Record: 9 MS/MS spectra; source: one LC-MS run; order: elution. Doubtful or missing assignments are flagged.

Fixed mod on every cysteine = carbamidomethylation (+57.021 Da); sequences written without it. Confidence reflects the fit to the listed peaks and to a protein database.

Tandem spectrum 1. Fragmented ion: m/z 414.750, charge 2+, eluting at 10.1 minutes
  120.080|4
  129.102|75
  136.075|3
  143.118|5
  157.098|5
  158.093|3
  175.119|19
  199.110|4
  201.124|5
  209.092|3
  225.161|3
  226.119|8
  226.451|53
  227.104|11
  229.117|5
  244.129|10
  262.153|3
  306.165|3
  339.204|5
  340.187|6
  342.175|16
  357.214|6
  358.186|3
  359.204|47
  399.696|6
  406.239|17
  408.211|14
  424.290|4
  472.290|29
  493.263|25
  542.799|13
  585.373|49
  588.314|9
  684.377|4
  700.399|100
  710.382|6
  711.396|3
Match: KDLLPSR
Match confidence: 0.99
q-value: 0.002
Protein: Fibrinogen alpha chain (FGA, P02671)
Peptide ends: one end was not made by the enzyme
Peak annotations: y1-NH3 158.093, y1 175.119, internal-DL-CO 201.124, b2-H2O 226.119, b2-NH3 227.104, internal-DL 229.117, b2 244.129, y2 262.153, b3-H2O 339.204, b3-NH3 340.187, y3-NH3 342.175, b3 357.214, y3 359.204, parent-NH3²⁺ 406.239, y4 472.290, y5 585.373, y6 700.399

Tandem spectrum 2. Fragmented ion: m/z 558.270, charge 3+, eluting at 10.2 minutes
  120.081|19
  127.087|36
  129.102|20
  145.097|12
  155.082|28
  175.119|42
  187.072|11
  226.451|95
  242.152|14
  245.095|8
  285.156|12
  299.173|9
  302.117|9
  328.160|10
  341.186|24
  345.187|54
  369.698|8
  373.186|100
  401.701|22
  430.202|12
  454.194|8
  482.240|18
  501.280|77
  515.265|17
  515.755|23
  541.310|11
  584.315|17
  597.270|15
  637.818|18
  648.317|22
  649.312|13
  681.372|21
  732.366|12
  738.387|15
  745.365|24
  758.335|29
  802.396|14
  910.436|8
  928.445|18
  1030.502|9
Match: GP(ox)KGETGDLGPM(ox)GVP(ox)GR
Match confidence: 0.50
Peak annotations: internal-GP-CO 127.087, internal-GP 155.082, y1 175.119, internal-GE 187.072, internal-P(ox)K 242.152, internal-PM(ox) 245.095, b3 299.173, internal-GPM(ox) 302.117, y3-NH3 328.160, y7-CH4SO²⁺ 341.186, y3 345.187, y8-CH4SO²⁺ 369.698, y7²⁺ 373.186, y8²⁺ 401.701, y5 501.280, y10²⁺ 515.755, y6-CH4SO 584.315, y6 648.317, y7-CH4SO 681.372, y8-CH4SO 738.387, y7 745.365, b8 758.335, y8 802.396, b10-H2O 910.436, b10 928.445, y10 1030.502

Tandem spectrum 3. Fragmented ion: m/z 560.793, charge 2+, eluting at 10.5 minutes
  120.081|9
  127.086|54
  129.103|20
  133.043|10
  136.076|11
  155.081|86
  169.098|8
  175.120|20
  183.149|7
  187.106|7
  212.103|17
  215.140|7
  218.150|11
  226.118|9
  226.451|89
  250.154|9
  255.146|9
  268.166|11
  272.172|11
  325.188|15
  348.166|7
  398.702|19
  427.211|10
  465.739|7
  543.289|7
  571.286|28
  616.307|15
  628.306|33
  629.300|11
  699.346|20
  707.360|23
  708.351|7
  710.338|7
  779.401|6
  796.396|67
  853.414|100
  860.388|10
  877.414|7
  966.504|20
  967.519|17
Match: GPIGPAGPP(ox)GER
Match confidence: 0.70
Peak annotations: a2 127.086, b2 155.081, internal-PA 169.098, y1 175.120, internal-GPA 226.118, b3-H2O 250.154, b3 268.166, b4 325.188, y8²⁺ 398.702, y9²⁺ 427.211, y5 571.286, y6 628.306, y7 699.346, y8 796.396, y9 853.414, y10 966.504

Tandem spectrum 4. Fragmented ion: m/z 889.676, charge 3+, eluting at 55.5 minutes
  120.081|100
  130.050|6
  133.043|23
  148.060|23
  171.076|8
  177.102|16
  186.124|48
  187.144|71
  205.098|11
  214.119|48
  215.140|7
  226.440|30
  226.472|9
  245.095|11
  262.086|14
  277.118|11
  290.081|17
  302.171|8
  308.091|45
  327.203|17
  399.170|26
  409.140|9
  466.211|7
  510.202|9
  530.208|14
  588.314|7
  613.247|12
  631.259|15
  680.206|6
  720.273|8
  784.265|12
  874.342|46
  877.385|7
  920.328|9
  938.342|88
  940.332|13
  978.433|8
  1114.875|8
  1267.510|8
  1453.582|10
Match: NVIGGFECTCEEGFEPGPM(ox)MTCE
Match confidence: 0.35
Runners-up: NVIGGFECTCEEGFEPGP(ox)MMTCE (confidence 0.20); NVIGGFECTCEEGFEPGPMM(ox)TCE (confidence 0.20); NVIGGFECTCEEGFEP(ox)GPMMTCE (confidence 0.20)
Same sequence; the site is what is uncertain.
Protein: Fibrillin-1 (FBN1, P35555)
Peak annotations for the leading candidate: imm F 120.081, y1-H2O 130.050, imm C(cam) 133.043, y1 148.060, internal-GF-CO 177.102, a2 186.124, internal-GF 205.098, b2 214.119, internal-PM(ox) 245.095, internal-CT 262.086, internal-FE 277.118, y2-H2O 290.081, y2 308.091, b3 327.203, internal-PGPM(ox) 399.170, y3 409.140, internal-PGPM(ox)M 530.208, b6 588.314, internal-PGPM(ox)MT 631.259, y6-CH4SO 720.273, y6 784.265, y8-CH4SO 874.342, b8 877.385, y8-H2O 920.328, y8 938.342, b9 978.433, b11 1267.510, b13 1453.582

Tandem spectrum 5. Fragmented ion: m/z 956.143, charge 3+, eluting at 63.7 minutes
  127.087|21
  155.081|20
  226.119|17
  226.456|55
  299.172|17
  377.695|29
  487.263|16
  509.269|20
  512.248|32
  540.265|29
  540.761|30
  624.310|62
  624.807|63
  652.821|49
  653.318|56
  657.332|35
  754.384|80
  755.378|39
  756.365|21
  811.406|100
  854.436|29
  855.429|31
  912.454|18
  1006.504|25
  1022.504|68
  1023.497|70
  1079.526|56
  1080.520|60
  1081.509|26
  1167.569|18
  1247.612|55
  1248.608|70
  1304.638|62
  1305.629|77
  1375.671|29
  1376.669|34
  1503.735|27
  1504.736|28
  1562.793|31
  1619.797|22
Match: GDAGAP(ox)GERGPPGLAGAPGLRGGAGPP(ox)GPEGGK
Match confidence: 0.20
Runners-up: GDAGAPGERGPP(ox)GLAGAPGLRGGAGPP(ox)GPEGGK (confidence 0.20)
Same sequence; the site is what is uncertain.
Peak annotations for the leading candidate: y8²⁺ 377.695, y5 487.263, b14²⁺ 624.807, y7 657.332, y8 754.384, y9 811.406, b14 1248.608, b16 1376.669

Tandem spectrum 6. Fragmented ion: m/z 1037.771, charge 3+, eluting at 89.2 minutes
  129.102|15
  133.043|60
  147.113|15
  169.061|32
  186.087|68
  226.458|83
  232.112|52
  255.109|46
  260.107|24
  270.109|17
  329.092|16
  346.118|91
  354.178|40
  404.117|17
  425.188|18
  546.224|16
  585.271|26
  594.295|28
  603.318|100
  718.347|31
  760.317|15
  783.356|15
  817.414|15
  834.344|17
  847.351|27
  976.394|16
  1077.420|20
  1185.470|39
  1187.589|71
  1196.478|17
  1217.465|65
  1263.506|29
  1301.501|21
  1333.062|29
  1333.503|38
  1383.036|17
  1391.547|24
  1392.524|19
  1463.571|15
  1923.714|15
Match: CTCQENRQWQCDQEPCLVDPDMIK as its M+1 isotope
Match confidence: 0.90
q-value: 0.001
Protein: Tubulointerstitial nephritis antigen-like (TINAGL1, Q9GZM7)
Peak annotations: y1-H2O 129.102, a1 133.043, y1 147.113, internal-PCLVD 585.271, y10²⁺ 594.295, y5 603.318, y6 718.347, y7 817.414, b8 1077.420, y10 1187.589, b9 1263.506, b10 1391.547, b14 1923.714

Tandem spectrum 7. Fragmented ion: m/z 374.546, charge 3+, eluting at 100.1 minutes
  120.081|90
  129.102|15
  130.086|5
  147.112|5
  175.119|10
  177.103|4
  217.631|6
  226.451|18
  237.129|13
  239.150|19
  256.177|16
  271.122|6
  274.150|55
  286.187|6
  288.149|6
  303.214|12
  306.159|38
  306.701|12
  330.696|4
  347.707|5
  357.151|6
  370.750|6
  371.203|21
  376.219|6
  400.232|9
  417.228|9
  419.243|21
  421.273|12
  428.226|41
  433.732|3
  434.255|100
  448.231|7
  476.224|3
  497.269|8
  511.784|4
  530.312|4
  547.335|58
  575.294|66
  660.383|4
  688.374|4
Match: VRN(deam)GFLMRK
Match confidence: 0.99
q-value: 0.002
Protein: Collagen alpha-3(VI) chain (COL6A3, P12111)
Peak annotations: b2-NH3²⁺ 120.081, y1-H2O 129.102, y1-NH3 130.086, y1 147.112, b3-H2O²⁺ 177.103, y3²⁺ 217.631, b2-NH3 239.150, b2 256.177, y2-NH3 286.187, b5²⁺ 288.149, y2 303.214, y5²⁺ 347.707, b3 371.203, y6²⁺ 376.219, a4 400.232, y3-NH3 417.228, b4 428.226, y7²⁺ 433.732, y3 434.255, internal-RN(deam)GF 476.224, y8²⁺ 511.784, y4-NH3 530.312, y4 547.335, b5 575.294, a6 660.383, b6 688.374

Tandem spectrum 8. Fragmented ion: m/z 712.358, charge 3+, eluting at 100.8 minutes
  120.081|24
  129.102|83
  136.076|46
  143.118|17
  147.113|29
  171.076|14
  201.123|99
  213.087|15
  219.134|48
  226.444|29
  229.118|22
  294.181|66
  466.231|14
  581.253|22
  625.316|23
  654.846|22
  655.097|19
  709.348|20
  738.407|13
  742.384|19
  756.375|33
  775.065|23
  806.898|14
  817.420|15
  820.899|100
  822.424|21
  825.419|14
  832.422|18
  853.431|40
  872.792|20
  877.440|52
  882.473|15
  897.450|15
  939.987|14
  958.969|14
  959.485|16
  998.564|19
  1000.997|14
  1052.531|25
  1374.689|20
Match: LGTIRPSSSVMNMHEIYTV
Match confidence: 0.90
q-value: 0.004
Protein: Tubulointerstitial nephritis antigen-like (TINAGL1, Q9GZM7)
Peptide ends: one end was not made by the enzyme
Peak annotations: imm Y 136.076, a2 143.118, y2-H2O 201.123, y2 219.134, b14²⁺ 756.375, b15²⁺ 820.899, b16²⁺ 877.440, b9-NH3 882.473, b17²⁺ 958.969, b10 998.564, b13 1374.689

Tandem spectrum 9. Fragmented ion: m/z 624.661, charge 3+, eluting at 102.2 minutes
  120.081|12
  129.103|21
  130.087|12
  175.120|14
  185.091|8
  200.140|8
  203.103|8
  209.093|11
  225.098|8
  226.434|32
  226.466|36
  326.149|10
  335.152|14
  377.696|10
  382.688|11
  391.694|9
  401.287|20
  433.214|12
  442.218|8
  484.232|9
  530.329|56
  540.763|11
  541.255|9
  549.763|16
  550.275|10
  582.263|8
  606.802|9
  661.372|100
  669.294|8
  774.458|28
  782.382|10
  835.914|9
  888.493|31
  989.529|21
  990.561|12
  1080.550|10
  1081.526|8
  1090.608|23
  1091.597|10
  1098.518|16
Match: NKDSHSLTTNIMEILR
Match confidence: 0.98
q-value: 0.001
Protein: Fibrinogen alpha chain (FGA, P02671)
Peptide ends: one end was not made by the enzyme
Peak annotations: y1 175.120, internal-TT-H2O 185.091, internal-TT 203.103, internal-SH 225.098, b6-H2O²⁺ 326.149, b6²⁺ 335.152, b7-H2O²⁺ 382.688, b7²⁺ 391.694, y3 401.287, b8-H2O²⁺ 433.214, b8²⁺ 442.218, b9-NH3²⁺ 484.232, y4 530.329, b10-H2O²⁺ 540.763, b10-NH3²⁺ 541.255, b10²⁺ 549.763, b5 582.263, y5 661.372, b6 669.294, y6 774.458, b7 782.382, y7 888.493, b10 1098.518

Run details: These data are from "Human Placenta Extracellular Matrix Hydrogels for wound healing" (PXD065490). Sample source (organism): Homo sapiens. Peptides were generated by digestion with trypsin. Analysis was carried out on Orbitrap Exploris 480.